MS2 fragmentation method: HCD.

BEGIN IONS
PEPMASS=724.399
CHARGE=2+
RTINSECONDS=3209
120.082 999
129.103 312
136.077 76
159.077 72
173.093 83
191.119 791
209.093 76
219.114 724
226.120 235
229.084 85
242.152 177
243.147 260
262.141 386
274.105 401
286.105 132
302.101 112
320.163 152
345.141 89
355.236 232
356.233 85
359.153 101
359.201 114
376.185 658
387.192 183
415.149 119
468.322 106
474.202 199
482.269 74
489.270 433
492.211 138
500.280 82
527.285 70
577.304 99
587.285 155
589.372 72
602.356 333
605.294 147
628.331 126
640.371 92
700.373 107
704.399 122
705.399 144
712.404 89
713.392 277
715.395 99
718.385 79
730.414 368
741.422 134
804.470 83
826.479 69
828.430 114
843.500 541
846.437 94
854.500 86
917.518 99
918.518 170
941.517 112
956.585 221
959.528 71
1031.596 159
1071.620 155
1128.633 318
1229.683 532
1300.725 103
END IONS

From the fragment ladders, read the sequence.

For precursor m/z 724.399 and charge 2+: neutral mass 1446.783 Da.

y series, C-terminal residue first, counted from water plus a proton (19.018):
y2 262.141: +243.123 = a gap that could be D + K, or R + S
y3 376.185: +114.044 = N
y4 489.270: +113.085 = L/I
y5 602.356: +113.086 = L/I
y6 730.414: +128.058 = Q
y7 843.500: +113.086 = L/I
y8 956.585: +113.085 = L/I
y9 1071.620: +115.035 = D
y10 1128.633: +57.013 = G
y11 1229.683: +101.050 = T
y12 1300.725: +71.042 = A
Last y ion to MH+: 147.07 = F

The b series goes from the N-terminus, and its starting value is a proton (1.007):
b2 219.114: +218.107 = a gap that could be A + F
b3 320.163: +101.049 = T
b5 492.211: +172.048 = a gap that could be D + G
b6 605.294: +113.083 = L/I
b7 718.385: +113.091 = L/I
b8 846.437: +128.052 = Q
b9 959.528: +113.091 = L/I

Putting the steps together: FATGDLLQLLN(243.123 Da). This is not a full sequence. Any L could be I.

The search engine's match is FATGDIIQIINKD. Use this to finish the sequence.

KD weighs 243.122, for the gap of 243.123.
Total: 1446.772 Da calculated, 1446.783 Da from the precursor.

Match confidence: very high
Ions assigned: y2 +KD 262.141 | y3 +N 376.185 | y4 +I 489.270 | y5 +I 602.356 | y6 +Q 730.414 | y7 +I 843.500 | y8 +I 956.585 | y9 +D 1071.620 | y10 +G 1128.633 | y11 +T 1229.683 | y12 +A 1300.725 | b2 +FA 219.114 | b3 +T 320.163 | b5 +GD 492.211 | b6 +I 605.294 | b7 +I 718.385 | b8 +Q 846.437 | b9 +I 959.528 | y6-H2O 712.404 | y6-NH3 713.392 | y7-NH3 826.479 | b5-H2O 474.202 | b6-H2O 587.285 | b7-H2O 700.373 | b8-H2O 828.430 | b9-H2O 941.517 | a2 191.119 | a6 577.304 | precursor-H2O 2+ 715.395 | TG internal 159.077 | AT internal 173.093 | IQ internal 242.152 | NK internal 243.147 | TGD internal 274.105 | ATGD internal 345.141 | IIQ internal 355.236 | INK internal 356.233 | TGDI internal 387.192 | IIQI internal 468.322 | imm. F 120.082